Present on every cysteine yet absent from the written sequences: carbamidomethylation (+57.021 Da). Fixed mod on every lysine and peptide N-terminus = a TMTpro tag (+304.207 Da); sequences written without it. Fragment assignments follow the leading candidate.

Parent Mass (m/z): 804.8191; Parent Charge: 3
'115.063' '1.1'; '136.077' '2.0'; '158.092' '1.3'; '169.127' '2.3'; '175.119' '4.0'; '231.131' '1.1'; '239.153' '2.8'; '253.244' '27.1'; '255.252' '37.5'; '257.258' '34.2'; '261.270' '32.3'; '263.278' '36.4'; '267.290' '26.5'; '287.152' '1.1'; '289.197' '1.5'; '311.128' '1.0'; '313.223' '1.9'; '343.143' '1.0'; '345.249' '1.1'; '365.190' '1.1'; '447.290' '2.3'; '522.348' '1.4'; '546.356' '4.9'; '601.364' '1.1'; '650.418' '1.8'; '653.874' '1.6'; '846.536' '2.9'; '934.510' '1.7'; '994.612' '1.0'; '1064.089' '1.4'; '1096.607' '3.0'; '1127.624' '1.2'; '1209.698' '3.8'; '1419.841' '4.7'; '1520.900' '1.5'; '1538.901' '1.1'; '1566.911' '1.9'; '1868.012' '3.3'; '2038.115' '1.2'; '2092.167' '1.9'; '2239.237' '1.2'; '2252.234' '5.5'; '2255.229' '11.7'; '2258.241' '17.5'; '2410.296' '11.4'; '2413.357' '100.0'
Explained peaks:
- y2 +AK, 522.348
- y3 +Q, 650.418
- y5 +PV, 846.536
- b4, 1096.607
- b5 +I, 1209.698
- b6 2+ +P, 653.874
- b7 +L, 1419.841
- b8 +F, 1566.911
- a8, 1538.901
Possible peptides:
  KDEDIPLFPVQAK [0.90]
Calculated mass: 2411.4246 Da | Precursor mass error: +4.5 ppm | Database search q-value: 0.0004 | Protein: ATP-dependent RNA helicase (Ddx24, A0A8C2LMX8) | Location: 739-751 | Measured neutral mass: 2411.435 Da | Order taken from the database: K1-D4, P9-V10, A12-K13

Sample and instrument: The biological source of the sample is Cricetulus griseus. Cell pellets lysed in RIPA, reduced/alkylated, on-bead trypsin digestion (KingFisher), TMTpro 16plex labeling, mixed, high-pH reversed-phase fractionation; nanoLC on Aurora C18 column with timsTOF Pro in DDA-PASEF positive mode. Conditions of this sample: run type: fraction series; strain: CHO-K1 GS; material: cells; extract: tryptic peptides, high pH reversed-phase fraction; fraction: fraction 3. Proteolysis was carried out with trypsin. The instrument in this experiment was timsTOF Pro.